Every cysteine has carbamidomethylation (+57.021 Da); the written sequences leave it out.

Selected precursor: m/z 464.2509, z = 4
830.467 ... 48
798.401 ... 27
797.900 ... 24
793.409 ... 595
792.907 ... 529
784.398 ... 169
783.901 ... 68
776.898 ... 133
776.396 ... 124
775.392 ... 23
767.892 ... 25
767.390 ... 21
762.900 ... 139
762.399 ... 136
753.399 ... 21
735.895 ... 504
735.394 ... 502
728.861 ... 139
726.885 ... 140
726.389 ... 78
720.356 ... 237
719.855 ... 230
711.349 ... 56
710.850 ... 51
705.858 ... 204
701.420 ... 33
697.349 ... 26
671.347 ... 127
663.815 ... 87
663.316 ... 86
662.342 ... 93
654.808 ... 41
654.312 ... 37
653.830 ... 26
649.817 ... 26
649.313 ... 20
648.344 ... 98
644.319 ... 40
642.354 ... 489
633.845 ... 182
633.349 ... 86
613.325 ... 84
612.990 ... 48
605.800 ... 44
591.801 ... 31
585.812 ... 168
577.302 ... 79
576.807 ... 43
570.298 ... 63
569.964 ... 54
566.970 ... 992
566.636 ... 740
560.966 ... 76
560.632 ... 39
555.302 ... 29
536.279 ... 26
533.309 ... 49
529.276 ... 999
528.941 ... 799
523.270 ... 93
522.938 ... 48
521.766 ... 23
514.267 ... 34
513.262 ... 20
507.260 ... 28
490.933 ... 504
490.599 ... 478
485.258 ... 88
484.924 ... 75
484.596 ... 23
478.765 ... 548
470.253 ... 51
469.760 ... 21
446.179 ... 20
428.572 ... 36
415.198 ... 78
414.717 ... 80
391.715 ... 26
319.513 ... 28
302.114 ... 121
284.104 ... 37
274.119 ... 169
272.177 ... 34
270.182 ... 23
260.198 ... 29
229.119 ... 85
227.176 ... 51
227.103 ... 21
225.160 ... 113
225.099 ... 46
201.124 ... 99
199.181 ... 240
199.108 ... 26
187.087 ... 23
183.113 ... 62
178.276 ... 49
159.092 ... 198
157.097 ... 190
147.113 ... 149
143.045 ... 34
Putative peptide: [Carbamyl]-LLDWLVDRRHCSLK [0.80]
Peak annotations: 147.113 (y(1)), 157.097 (b(1)), 159.092 (imm(W)), 183.113 (internal SL-H2O), 201.124 (internal SL), 229.119 (internal LD), 260.198 (y(2)), 270.182 (b(2)), 274.119 (internal DW-CO), 302.114 (internal DW), 319.513 (y(7)(3+)), 415.198 (internal LDW), 428.572 (y(10)(3+)), 469.760 (y(7)-H2O(2+)), 470.253 (y(7)-NH3(2+)), 478.765 (y(7)(2+)), 490.599 (y(11)(3+)), 490.933 (y(11)(3+)+i), 507.260 (y(4)), 514.267 (internal DWLV), 528.941 (y(12)(3+)), 529.276 (y(12)(3+)+i), 536.279 (y(8)(2+)), 566.636 (y(13)(3+)), 566.970 (y(13)(3+)+i), 569.964 (b(13)(3+)), 570.298 (b(13)(3+)+i), 576.807 (y(9)-H2O(2+)), 577.302 (y(9)-NH3(2+)), 585.812 (y(9)(2+)), 633.349 (y(10)-H2O(2+)), 633.845 (y(10)-NH3(2+)), 642.354 (y(10)(2+)), 644.319 (y(5)), 726.389 (y(11)-H2O(2+)), 726.885 (y(11)-NH3(2+)), 735.394 (y(11)(2+)), 735.895 (y(11)(2+)+i), 783.901 (y(12)-H2O(2+)), 784.398 (y(12)-NH3(2+)), 792.907 (y(12)(2+)), 793.409 (y(12)(2+)+i), 797.900 (b(12)(2+)), 798.401 (b(12)(2+)+i)

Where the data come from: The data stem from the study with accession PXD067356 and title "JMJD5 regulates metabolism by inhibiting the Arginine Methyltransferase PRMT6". Organisms in this study: Homo sapiens and Mus musculus. Conditions of this sample: genotype: JMJD5 wild type. Peptides were produced with trypsin as the protease. MS/MS on Orbitrap Fusion Lumos, fragmentation by HCD.